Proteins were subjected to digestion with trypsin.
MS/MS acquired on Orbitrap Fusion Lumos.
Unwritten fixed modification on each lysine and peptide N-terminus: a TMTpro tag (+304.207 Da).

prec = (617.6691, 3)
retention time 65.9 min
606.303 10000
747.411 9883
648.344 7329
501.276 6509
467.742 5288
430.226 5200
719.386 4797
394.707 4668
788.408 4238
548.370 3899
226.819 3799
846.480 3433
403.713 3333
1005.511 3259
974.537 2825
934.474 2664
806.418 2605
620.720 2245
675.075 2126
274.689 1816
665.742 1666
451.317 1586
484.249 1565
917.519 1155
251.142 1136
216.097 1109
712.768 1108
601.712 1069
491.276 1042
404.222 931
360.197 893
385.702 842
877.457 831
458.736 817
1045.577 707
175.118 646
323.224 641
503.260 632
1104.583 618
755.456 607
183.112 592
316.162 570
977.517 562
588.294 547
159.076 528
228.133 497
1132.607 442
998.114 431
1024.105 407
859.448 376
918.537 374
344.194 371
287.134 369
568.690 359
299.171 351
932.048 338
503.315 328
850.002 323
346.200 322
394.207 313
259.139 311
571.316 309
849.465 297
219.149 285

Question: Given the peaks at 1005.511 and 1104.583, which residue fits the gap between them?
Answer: The observed gap, 99.072, agrees with the residue mass of valine (V), 99.068.

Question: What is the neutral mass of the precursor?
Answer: 1849.985 Da, which is the difference m/z − 1.00728 multiplied by 3.

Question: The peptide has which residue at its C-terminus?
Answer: Arginine, written R.

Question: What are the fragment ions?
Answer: 175.12 is y1 +R, 404.22 is y4 +AGT, 501.28 is y5 +P, 251.14 is y5++, 648.34 is y6 +F, 747.41 is y7 +V, 846.48 is y8 +V, 917.52 is y9 +A, 974.54 is y10 +G, 1045.58 is y11 +A, 1132.61 is y12 +S, 491.28 is b2 +GE, 606.30 is b3 +D, 719.39 is b4 +I, 806.42 is b5 +S, 877.46 is b6 +A, 934.47 is b7 +G, 1005.51 is b8 +A, 1104.58 is b9 +V, 259.14 is y2-NH3, 316.16 is y3-NH3, 484.25 is y5-NH3, 588.29 is b3-H2O, 788.41 is b5-H2O, 859.45 is b6-H2O, 849.47 is a6, 977.52 is a8, 159.08 is internal SA, 216.10 is internal SAG, 228.13 is internal GAV, 287.13 is internal SAGA, 299.17 is internal AGAV, 344.19 is internal VFP

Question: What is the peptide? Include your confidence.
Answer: GEDISAGAVVFPAGTR
Probability: 99%
Other contenders: none found

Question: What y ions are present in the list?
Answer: y1, y4, y5, y6, y7, y8, y9, y10, y11 and y12.